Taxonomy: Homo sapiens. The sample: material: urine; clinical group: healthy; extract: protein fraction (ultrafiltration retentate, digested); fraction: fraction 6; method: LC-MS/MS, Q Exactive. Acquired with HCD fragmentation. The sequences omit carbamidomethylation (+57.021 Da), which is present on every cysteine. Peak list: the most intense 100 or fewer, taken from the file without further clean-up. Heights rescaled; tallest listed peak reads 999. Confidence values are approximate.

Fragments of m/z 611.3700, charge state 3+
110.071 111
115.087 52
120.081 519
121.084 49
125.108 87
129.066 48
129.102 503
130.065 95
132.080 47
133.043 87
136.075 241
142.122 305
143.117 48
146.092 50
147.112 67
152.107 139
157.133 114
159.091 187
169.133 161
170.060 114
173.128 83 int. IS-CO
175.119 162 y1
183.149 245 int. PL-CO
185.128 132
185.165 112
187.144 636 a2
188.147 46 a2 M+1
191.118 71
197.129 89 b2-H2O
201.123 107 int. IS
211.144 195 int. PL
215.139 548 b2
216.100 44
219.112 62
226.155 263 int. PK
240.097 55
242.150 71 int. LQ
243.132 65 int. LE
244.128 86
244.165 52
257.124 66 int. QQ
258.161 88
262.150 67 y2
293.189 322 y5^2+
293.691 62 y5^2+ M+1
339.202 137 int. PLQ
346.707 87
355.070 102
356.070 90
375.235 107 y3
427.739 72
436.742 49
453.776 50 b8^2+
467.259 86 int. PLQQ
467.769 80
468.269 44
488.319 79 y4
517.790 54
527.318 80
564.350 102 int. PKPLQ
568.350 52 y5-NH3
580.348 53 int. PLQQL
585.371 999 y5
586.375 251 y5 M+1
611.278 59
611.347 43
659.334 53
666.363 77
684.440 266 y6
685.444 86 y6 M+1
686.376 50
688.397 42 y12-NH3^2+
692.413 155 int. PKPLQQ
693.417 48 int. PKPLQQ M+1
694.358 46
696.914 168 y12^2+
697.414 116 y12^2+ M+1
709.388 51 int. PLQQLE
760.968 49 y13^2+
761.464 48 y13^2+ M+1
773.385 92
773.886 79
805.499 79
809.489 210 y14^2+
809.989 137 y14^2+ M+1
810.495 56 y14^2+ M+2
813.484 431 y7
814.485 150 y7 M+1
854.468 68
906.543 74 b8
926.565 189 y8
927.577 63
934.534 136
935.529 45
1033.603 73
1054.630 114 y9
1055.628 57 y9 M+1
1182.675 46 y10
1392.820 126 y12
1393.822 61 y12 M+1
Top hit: LTPKPLQQLEVPLISR, 99%
Modified residues: none
Molecular formula: C84H146N22O23
Precursor mass error: -2.7 ppm
Bond coverage: 13 of 15
Protein: Prostasin (PRSS8, Q16651)
Position in protein: 183-198
Protein's organism: Homo sapiens
Measured neutral mass: 1831.088 Da